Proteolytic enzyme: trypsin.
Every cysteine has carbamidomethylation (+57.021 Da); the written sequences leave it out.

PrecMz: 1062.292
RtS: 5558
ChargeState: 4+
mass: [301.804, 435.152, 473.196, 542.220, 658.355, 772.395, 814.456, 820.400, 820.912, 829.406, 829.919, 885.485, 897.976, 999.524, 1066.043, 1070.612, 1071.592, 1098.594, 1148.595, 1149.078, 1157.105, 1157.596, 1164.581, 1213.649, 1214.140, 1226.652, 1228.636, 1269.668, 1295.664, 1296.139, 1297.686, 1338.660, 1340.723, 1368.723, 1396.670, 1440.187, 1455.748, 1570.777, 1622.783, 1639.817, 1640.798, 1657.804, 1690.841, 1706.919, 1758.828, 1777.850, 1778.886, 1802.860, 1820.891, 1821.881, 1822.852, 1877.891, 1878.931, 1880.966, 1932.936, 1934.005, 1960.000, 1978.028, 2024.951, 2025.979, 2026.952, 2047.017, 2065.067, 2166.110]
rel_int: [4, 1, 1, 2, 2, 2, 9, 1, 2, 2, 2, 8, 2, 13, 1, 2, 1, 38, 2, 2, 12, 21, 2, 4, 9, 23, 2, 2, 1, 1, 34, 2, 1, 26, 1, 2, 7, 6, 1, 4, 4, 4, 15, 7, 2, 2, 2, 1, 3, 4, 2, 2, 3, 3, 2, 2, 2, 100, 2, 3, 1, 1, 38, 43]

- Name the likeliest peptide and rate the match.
  (ac)-TLPFRDINVQAASDSYIFTSPSSPNAPALTIDRPTGDIR
Confidence in the match: 99%

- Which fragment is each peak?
  y6 at 658.36, b6 at 772.40, y7 at 814.46, b15-H2O++ at 820.40, b15-NH3++ at 820.91, b15++ at 829.41, b7 at 885.49, b8 at 999.52, b9 at 1098.59, y22-NH3++ at 1148.60, y22++ at 1157.11, y23++ at 1213.65, y23++ isotope at 1214.14, b10 at 1226.65, b11 at 1297.69, y25++ at 1338.66, a12 at 1340.72, b12 at 1368.72, b13 at 1455.75, b14 at 1570.78, b15-H2O at 1639.82, b15-NH3 at 1640.80, b15 at 1657.80, y16 at 1706.92, b16-H2O at 1802.86, b16 at 1820.89, b16 isotope at 1821.88, y18 at 1880.97, y19-H2O at 1960.00, y19 at 1978.03, y20-H2O at 2047.02, y20 at 2065.07, y21 at 2166.11

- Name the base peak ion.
  Assignment for m/z 1978.028: y19, i.e. the last 19 residues (PSSPNAPALTIDRPTGDIR), charge 1+.

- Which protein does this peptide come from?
  SAC domain-containing protein (SMACR_01583, A0A8S9A2D9), residues 2 to 40.

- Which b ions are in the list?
  b6, b7, b8, b9, b10, b11, b12, b13, b14, b15 and b16.